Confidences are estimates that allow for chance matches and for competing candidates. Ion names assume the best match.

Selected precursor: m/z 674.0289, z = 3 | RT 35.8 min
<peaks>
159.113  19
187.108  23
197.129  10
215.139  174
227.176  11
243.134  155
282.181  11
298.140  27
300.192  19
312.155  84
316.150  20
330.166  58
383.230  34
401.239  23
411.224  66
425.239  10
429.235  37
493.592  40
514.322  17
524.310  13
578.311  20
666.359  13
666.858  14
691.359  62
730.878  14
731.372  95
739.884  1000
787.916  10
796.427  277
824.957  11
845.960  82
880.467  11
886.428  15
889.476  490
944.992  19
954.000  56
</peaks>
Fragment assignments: y7 886.428, y9(2+) 578.311, y11(2+) 691.359, y12(2+) 739.884, y13(2+) 796.427, y14(2+) 845.960, y15(2+) 889.476, y16(2+) 954.000, b2 243.134, b3 330.166, b4 429.235, y12-H2O(2+) 730.878, y12-NH3(2+) 731.372, y13-NH3(2+) 787.916, y15-H2O(2+) 880.467, y16-H2O(2+) 944.992, b3-H2O 312.155, b4-H2O 411.224, b5-H2O 524.310, a2 215.139, a4 401.239, internal-SV-CO 159.113, internal-SV 187.108, internal-PV 197.129, internal-SVL-H2O 282.181, internal-ESV-H2O 298.140, internal-SVL 300.192, internal-ESV 316.150
Ranked matches:
1. LESVLPPERLPVQREEE [99%]
Elemental formula: C88H146N24O30
Theoretical neutral mass: 2019.0637 Da
Backbone bonds with an ion: 8 of 16
Stretches of unproven order: P7-E8, R9-L10, P11-E17

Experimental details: The sample: run type: standard. MS2 fragmentation method: HCD. These are synthetic peptides, not a digest.